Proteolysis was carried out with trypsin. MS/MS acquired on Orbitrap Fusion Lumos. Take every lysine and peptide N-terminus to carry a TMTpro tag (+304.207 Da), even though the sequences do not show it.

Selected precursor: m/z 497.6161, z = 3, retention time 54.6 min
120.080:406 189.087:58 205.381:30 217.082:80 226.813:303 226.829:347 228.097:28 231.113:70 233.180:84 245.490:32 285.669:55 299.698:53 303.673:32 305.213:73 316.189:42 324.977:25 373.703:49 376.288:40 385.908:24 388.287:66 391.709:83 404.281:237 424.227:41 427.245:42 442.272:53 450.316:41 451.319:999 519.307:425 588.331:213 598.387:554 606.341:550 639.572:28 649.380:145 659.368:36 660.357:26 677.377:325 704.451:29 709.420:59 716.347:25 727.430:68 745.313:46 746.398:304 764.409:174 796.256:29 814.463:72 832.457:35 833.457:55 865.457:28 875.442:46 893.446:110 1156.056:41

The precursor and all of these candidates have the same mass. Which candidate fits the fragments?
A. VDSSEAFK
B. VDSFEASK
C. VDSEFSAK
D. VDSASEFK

Choice D, VDSASEFK. b and y ions matched: 7 for A, 4 for B, 4 for C and 11 for D.

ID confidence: 0.99
Ion assignments: 451.319 = y1, 598.387 = y2, 606.341 = b3, 519.307 = b2, 120.080 = imm F, 677.377 = b4, 746.398 = b5-H2O, 404.281 = b1, 588.331 = b3-H2O, 764.409 = b5, 649.380 = a4, 893.446 = b6, 217.082 = int. SE, 305.213 = intact tag, 814.463 = y4, 727.430 = y3, 709.420 = y3-H2O, 189.087 = int. SE-CO, 299.698 = y2++, 875.442 = b6-H2O, 376.288 = a1, 659.368 = b4-H2O, 865.457 = a6